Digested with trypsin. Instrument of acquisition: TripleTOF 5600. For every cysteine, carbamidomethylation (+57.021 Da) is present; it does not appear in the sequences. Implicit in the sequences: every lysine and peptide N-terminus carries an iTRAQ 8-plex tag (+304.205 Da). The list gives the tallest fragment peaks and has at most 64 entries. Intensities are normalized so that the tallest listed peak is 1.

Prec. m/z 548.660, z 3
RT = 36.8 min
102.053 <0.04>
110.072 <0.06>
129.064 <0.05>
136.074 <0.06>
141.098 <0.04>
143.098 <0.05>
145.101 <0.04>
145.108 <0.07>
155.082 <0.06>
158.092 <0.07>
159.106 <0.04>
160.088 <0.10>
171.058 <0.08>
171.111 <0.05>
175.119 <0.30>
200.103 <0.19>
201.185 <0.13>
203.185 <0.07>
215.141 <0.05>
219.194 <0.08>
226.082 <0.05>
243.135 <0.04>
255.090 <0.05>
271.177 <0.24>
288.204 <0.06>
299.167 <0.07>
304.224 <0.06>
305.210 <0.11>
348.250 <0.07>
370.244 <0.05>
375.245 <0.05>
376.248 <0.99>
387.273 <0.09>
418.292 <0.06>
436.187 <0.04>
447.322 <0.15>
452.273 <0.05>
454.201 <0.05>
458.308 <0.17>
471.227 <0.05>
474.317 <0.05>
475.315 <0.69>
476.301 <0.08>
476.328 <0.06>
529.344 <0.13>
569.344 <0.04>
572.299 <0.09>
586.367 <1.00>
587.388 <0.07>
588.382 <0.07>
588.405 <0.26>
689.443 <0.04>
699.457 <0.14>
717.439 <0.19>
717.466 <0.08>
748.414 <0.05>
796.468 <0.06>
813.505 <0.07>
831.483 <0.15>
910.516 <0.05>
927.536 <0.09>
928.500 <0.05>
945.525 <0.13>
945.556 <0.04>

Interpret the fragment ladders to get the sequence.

The neutral mass is 1642.958 Da for the 3+ precursor at m/z 548.660.

y-ion ladder, read starting at the C-terminus, from H2O plus a proton (19.018):
y1 175.119: +156.101 = R
y2 288.204: +113.085 = L/I
y3 387.273: +99.069 = V
y4 458.308: +71.035 = A
y5 529.344: +71.036 = A
y6 586.367: +57.023 = G
y7 699.457: +113.090 = L/I
y8 813.505: +114.048 = N
y9 927.536: +114.031 = N
What is left from the last y ion to MH+: 716.43 = a gap (residues unknown)

b series (read from the N-terminus; start 1.007, a proton):
b1 376.248: +375.241 = A with the terminal +304.21
b2 475.315: +99.067 = V
b3 588.405: +113.090 = L/I
b4 717.439: +129.034 = E
b5 831.483: +114.044 = N
b6 945.525: +114.042 = N

Answer: the peptide is AVLENNLGAAVLR, with calculated mass 1642.967 Da. Caveat: nothing in these steps tells L from I.

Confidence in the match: 99%
Interpreted peaks:
mz,ion
586.367,y6
376.248,b1
475.315,b2
175.119,y1
588.405,b3
271.177,y2-NH3
200.103,int(GAA)
717.439,b4
458.308,y4
447.322,a2
831.483,b5
699.457,y7
529.344,y5
945.525,b6
305.210,tag ion
387.273,y3
927.536,y9
348.250,a1
813.505,y8
158.092,y1-NH3
288.204,y2
796.468,y8-NH3
129.064,int(GA)
370.244,y3-NH3
928.500,b6-NH3
171.111,int(LG)
910.516,y9-NH3
243.135,int(LE)
569.344,y6-NH3